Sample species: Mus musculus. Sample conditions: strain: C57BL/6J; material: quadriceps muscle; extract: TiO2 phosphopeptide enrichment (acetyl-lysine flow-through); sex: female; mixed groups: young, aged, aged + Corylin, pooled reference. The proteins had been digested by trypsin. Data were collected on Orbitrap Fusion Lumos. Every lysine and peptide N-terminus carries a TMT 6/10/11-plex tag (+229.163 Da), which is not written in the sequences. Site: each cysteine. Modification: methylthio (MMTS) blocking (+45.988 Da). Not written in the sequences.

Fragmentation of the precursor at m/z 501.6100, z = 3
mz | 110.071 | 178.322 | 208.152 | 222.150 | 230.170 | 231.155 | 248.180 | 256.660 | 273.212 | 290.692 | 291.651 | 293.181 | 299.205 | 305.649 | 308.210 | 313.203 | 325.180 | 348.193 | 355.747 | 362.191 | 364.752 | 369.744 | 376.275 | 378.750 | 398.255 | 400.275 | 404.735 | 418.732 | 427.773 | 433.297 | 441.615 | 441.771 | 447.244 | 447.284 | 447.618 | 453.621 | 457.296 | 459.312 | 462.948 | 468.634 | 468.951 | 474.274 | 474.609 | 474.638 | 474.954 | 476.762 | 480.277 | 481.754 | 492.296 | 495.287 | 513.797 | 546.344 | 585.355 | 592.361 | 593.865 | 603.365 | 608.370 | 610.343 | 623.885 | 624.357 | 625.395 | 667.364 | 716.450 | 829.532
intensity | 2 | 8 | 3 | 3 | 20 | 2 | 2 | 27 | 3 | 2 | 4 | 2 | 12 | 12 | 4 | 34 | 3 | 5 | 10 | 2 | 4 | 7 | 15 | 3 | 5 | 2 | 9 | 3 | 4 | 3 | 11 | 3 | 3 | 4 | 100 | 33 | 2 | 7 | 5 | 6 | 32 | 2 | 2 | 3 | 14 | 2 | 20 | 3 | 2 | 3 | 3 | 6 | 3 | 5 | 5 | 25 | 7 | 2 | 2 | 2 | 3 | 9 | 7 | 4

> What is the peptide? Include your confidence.
RGS(ph)LLGSM(ox)K - 99%

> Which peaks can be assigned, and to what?
222.150 (b2^2+) | 230.170 (intact tag) | 256.660 (b3-H3PO4^2+) | 305.649 (b3^2+) | 313.203 (b4-H3PO4^2+) | 325.180 (y4-H2O^2+) | 362.191 (b4^2+) | 369.744 (b5-H3PO4^2+) | 376.275 (y1) | 398.255 (b6-H3PO4^2+) | 418.732 (b5^2+) | 441.771 (b7-H3PO4^2+) | 447.244 (b6^2+) | 459.312 (y2-CH4SO) | 468.951 (prec-H3PO4^3+) | 480.277 (prec-CH4SO^3+) | 481.754 (b7-H2O^2+) | 546.344 (y3-CH4SO) | 603.365 (y4-CH4SO) | 610.343 (y3) | 625.395 (b4-H3PO4) | 667.364 (y4) | 716.450 (y5-CH4SO) | 829.532 (y6-CH4SO)

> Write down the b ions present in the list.
b2, b3, b4, b5 and b6.

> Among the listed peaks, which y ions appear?
y1, y3 and y4.